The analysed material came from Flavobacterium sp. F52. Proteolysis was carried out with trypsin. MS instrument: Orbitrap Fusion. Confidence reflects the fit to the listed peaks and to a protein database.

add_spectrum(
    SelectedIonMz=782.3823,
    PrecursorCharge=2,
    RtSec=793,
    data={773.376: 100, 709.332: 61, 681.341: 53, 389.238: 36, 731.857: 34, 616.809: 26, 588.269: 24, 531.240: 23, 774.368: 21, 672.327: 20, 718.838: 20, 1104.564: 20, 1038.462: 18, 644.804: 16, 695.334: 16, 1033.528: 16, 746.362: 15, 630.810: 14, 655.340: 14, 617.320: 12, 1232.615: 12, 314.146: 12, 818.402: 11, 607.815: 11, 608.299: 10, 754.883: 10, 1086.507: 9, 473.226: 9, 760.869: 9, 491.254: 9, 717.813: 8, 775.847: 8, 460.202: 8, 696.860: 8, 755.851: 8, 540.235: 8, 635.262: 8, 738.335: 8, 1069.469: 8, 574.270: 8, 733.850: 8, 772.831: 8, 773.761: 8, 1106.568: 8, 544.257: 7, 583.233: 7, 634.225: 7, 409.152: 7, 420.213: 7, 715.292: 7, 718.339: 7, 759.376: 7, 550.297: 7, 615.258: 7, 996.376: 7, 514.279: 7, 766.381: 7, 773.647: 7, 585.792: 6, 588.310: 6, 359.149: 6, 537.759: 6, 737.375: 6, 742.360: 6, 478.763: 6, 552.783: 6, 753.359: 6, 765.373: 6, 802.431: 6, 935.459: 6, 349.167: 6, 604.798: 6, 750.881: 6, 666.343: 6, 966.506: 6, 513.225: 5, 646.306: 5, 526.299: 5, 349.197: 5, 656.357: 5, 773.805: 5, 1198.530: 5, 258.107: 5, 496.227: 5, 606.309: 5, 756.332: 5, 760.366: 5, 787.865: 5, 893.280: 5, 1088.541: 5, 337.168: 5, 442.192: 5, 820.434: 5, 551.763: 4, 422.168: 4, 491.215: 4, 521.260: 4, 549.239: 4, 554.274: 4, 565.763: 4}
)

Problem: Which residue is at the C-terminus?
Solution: Residue: lysine (K).

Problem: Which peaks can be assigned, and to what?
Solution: y3 (389.238); y4 (526.299); y5 (655.340); y6 (818.402); y8 (1033.528); y9 (1104.564); y9²⁺ (552.783); y10 (1232.615); y10²⁺ (616.809); y11²⁺ (681.341); y12²⁺ (731.857); b4 (460.202); b5 (531.240); b7 (746.362); b9 (1038.462); b10²⁺ (588.269); b11²⁺ (644.804); b12²⁺ (709.332); y10-H2O²⁺ (607.815); y10-NH3²⁺ (608.299); y11-H2O²⁺ (672.327); b4-H2O (442.192); b5-H2O (513.225); precursor-H2O²⁺ (773.376); EQ internal (258.107)

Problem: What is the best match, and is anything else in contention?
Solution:
1. TTEQASKYEHLEK (secure, 99%)

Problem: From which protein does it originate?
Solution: N-acetylmuramic acid 6-phosphate etherase (murQ_1, A0AAC9GGH4, Flavobacterium anhuiense), residues 6 to 18 (shared; other genes: 2).

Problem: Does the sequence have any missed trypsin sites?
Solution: Total missed: 1 (after K7).

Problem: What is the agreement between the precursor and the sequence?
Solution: Calc. m/z 782.3861, error -4.9 ppm.

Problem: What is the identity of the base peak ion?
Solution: The peak at m/z 773.376 comes from precursor-H2O²⁺, that is, the whole peptide after loss of water.